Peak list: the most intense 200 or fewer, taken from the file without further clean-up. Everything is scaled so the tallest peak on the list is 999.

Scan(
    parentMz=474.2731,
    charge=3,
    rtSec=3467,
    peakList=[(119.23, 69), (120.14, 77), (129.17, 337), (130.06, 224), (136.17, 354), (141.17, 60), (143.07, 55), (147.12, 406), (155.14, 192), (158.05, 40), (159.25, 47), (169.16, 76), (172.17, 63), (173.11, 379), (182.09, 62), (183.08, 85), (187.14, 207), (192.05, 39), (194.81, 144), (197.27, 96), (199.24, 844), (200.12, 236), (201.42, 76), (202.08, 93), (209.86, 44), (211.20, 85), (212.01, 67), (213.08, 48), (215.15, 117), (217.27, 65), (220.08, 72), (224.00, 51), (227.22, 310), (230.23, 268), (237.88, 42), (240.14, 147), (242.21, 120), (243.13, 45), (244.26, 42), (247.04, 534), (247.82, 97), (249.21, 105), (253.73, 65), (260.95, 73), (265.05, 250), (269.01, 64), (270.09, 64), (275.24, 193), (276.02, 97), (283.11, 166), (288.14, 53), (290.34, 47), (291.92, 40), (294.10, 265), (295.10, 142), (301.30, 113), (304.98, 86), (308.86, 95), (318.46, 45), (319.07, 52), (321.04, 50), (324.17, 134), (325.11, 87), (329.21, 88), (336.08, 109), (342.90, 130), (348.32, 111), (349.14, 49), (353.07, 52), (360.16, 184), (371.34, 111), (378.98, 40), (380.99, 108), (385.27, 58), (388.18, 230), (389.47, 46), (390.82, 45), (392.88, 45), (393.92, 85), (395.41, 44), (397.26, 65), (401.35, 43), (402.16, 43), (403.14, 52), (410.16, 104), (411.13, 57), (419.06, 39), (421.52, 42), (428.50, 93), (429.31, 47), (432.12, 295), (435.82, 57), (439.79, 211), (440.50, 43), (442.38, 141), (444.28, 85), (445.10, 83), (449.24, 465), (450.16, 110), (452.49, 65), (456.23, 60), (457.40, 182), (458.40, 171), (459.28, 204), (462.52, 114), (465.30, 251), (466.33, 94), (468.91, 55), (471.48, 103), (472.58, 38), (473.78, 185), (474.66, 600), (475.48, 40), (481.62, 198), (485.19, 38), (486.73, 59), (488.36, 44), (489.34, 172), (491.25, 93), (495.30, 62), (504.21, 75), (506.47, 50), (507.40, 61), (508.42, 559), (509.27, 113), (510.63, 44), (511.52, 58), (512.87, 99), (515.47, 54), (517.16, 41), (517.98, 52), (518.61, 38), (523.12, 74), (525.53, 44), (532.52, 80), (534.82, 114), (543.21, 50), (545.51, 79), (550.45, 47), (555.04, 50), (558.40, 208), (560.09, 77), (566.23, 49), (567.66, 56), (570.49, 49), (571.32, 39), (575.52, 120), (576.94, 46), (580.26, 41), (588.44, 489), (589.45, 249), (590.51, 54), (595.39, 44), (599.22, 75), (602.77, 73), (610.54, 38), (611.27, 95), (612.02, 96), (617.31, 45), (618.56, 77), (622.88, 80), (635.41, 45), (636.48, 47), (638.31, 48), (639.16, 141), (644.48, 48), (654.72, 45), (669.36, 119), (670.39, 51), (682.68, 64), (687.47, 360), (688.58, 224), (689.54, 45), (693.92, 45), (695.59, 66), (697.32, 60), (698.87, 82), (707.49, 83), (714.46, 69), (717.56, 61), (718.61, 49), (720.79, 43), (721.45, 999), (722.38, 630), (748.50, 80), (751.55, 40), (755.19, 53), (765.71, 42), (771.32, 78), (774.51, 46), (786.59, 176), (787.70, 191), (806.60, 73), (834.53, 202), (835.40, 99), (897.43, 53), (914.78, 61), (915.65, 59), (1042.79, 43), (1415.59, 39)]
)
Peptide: EYLTQVVAEIKK
Match probability: 0.98
Chemical formula: C65H109N15O20; Theoretical neutral mass: 1419.7973 Da; Precursor mass error: +0.1 ppm; Backbone bonds with an ion: 7 of 11; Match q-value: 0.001; From protein: Beta-lactamase domain protein (Mchl_4302, B7L2N4); Order not shown by the fragments: E1-L3, A8-I10
What each peak is: 508.42 [y9++] | 588.44 [y5+] | 147.12 [y1+] | 687.47 [y6+] | 136.17 [imm(Y)] | 129.17 [y1-H2O+] | 265.05 [a2+] | 589.45 [y5+ isotope] | 388.18 [y3+ or b3-H2O+] | 275.24 [y2+] | 786.59 [y7+] | 489.34 [b4-H2O+] | 393.92 [y7++] | 507.40 [b4+] | 635.41 [b5+]

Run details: The origin of the sample is Methylorubrum extorquens PA1. The protease here was trypsin. MS/MS on Orbitrap Fusion, fragmentation by HCD. Fragment masses are of low resolution, good to about 0.5 m/z.